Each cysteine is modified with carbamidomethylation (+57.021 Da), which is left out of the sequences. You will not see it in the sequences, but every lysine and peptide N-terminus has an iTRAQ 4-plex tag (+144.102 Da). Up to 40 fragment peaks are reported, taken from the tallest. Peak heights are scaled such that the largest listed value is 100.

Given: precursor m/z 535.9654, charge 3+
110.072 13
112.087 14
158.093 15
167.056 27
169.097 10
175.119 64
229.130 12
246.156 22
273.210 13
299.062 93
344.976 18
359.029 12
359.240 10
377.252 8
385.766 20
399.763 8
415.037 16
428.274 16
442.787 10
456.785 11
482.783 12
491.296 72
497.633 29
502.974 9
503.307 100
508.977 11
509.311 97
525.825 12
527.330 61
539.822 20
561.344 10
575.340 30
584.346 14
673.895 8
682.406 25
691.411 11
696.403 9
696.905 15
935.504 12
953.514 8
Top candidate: RKPGAGGS(ph)PALAR (confident, 99%)
Modified residues: phosphorylation on S8
Share of listed intensity explained: 49%
Cleavages seen: 7 of 12
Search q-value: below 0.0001
From protein: MAP7 domain-containing protein 1 (Map7d1, A2AJI0)
Position in protein: 394-406
Organism: Mus musculus
Labelled peaks:
immonium R-17	112.087
y1-17	158.093
int(PA)	169.097
y1	175.119
y2-17	229.130
y2	246.156
y3	359.240
b5^2	399.763
b6^2	428.274
b7^2	456.785
b8-98^2	491.296
precursor-98^3	503.307
y5	527.330
b9-98^2	539.822
b10-98^2	575.340
y11-98	935.504

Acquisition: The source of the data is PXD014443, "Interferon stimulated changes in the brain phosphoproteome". The sample originates from Mus musculus. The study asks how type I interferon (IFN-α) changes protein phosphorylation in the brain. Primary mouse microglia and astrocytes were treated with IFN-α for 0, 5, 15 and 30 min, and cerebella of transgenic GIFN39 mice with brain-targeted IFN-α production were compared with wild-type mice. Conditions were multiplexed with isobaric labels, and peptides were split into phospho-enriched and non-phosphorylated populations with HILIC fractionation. The sample: material: primary astrocytes; extract: singly phosphorylated peptides; fraction: 2. Proteolytic enzyme: trypsin. Note that the instrument was Q Exactive.